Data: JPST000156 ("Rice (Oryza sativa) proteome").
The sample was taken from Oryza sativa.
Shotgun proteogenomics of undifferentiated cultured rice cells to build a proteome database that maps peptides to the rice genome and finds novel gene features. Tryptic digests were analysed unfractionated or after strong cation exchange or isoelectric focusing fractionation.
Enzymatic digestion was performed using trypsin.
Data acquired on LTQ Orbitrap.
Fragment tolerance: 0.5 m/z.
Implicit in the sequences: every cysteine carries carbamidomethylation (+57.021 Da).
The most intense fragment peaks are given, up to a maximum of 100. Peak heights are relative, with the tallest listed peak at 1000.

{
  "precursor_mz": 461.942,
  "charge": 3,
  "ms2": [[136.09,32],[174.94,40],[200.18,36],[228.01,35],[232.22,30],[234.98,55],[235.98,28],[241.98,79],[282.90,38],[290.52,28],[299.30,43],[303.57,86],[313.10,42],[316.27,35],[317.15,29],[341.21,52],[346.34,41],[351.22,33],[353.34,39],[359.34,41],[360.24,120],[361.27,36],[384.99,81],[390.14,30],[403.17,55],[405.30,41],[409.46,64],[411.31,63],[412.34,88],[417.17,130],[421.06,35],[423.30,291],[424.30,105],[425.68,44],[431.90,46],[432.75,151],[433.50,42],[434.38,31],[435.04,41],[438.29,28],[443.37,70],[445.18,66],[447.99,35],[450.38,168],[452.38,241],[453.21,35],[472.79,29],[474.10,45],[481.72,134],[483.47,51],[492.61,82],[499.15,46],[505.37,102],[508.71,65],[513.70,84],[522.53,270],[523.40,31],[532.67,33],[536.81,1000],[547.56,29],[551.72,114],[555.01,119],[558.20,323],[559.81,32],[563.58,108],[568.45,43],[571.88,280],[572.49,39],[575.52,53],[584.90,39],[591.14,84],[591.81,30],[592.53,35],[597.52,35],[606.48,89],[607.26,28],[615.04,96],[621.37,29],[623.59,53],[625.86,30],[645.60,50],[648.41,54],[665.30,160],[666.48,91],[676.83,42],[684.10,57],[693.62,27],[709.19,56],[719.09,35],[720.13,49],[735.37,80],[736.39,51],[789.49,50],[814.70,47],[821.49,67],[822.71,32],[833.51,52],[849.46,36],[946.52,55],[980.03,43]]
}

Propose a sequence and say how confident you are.
LKVPPALNQFTR (0.99)

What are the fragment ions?
b6^2+ (303.57); b7^2+ (360.24); y3 (423.30); y3 13C (424.30); b4 (438.29); b9^2+ (481.72); y9^2+ (522.53); b10^2+ (555.01); y10^2+ (571.88); b6 (606.48); y5 (665.30); y5 13C (666.48); b8 (833.51); y7 (849.46); y8 (946.52)

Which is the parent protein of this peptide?
Large ribosomal subunit protein eL8z (RPL7A-1, P35685), residues 67 to 78; the same sequence is also encoded elsewhere (other genes: 3).

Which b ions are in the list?
b4, b6, b7, b8, b9 and b10.